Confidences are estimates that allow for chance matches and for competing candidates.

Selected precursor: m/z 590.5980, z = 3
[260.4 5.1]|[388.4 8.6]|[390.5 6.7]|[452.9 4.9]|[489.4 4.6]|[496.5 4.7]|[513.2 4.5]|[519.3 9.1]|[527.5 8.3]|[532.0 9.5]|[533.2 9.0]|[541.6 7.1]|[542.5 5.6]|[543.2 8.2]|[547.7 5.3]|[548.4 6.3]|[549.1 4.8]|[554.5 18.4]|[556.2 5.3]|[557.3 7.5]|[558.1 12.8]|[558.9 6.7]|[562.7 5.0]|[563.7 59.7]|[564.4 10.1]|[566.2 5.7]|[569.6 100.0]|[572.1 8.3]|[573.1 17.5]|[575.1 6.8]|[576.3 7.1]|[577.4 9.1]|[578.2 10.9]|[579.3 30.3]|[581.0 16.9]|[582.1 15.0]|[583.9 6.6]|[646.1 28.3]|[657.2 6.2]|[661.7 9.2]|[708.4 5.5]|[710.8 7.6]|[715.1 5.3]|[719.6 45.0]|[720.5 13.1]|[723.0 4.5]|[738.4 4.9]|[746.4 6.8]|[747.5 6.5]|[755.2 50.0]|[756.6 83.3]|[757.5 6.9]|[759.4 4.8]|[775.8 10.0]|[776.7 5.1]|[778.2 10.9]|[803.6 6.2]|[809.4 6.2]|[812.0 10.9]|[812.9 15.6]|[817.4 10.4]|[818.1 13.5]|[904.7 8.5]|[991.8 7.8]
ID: M[+15.9949]NAM[+15.9949]NNASENASDLKK
Match probability: 99%
Elemental formula: C68H116N22O29S2
Theoretical neutral mass: 1768.7720 Da
Cleavages seen: 7 of 15
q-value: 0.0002
Measured neutral mass: 1768.772 Da
Order not shown by the fragments: E9-K16
Peak assignments: y3 or y7++ (388.4); y8++ (452.9); y9++ (496.5); y10++ (532.0); b5-H2O (576.3); y12++ (646.1); b6 (708.4); y13++ (719.6); y14++ (755.2); y15++ (812.0); y8 (904.7)

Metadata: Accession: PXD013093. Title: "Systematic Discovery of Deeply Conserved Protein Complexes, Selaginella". The origin of the sample is Selaginella moellendorffii. Sample conditions: run type: fraction series; material: green tissue; extract: native protein extract, size exclusion chromatography; fraction: SEC fraction 23. Digestion was done with trypsin. Measurements were performed with Orbitrap Fusion Lumos as the instrument. The fragment scans are low resolution (about ±0.5 m/z).